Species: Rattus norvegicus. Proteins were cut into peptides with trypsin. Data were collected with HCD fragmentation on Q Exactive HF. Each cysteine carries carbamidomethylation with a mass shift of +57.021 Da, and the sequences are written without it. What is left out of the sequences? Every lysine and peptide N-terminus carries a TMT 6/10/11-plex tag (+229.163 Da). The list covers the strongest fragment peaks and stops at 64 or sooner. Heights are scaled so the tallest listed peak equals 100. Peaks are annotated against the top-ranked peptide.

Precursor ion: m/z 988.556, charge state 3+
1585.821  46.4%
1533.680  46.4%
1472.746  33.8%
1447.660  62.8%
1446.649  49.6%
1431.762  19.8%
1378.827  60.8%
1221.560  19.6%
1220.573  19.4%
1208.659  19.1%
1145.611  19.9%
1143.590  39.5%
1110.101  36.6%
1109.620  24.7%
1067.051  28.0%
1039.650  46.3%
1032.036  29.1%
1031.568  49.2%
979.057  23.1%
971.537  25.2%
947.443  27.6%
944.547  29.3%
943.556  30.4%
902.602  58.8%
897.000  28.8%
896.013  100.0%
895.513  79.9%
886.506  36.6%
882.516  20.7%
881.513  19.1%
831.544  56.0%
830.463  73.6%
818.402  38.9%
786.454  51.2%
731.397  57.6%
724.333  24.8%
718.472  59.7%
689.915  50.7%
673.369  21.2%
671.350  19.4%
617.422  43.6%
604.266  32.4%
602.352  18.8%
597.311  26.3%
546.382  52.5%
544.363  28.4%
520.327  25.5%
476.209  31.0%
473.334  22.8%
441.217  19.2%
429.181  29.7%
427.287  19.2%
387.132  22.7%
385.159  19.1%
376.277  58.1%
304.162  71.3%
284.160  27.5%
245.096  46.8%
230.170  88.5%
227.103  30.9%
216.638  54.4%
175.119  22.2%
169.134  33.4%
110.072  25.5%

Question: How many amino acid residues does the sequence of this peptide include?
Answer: Number of residues: 24.

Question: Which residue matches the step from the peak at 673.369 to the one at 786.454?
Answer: A gap of 113.085 fits leucine or isoleucine (L/I), residue mass 113.084.

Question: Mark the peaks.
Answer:
* 110.072 = H immonium
* 230.170 = intact tag
* 376.277 = y1
* 520.327 = y8^2
* 546.382 = y3
* 617.422 = y4
* 673.369 = b4
* 689.915 = y11^2
* 718.472 = y5
* 786.454 = b5
* 831.544 = y6
* 902.602 = y7
* 971.537 = b7
* 1039.650 = y8
* 1067.051 = b18^2
* 1143.590 = b9
* 1378.827 = y11
* 1472.746 = b12
* 1585.821 = b13

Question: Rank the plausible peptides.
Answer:
* INESIGQGDLSELPELHALTAGLK [almost certain, 99%]
Probable co-eluting peptide: CVLEVISDSLSKPSPM(+15.99)PVSPECLETLQGDER, charge 4, m/z 987.51; its peaks: y1 175.119, y2 304.162, y4 476.209, b3 602.352, y5 604.266, b4 731.397, y7 818.402, b5 830.463, y8 947.443, b8 1145.611, y12 1446.649, y13 1533.680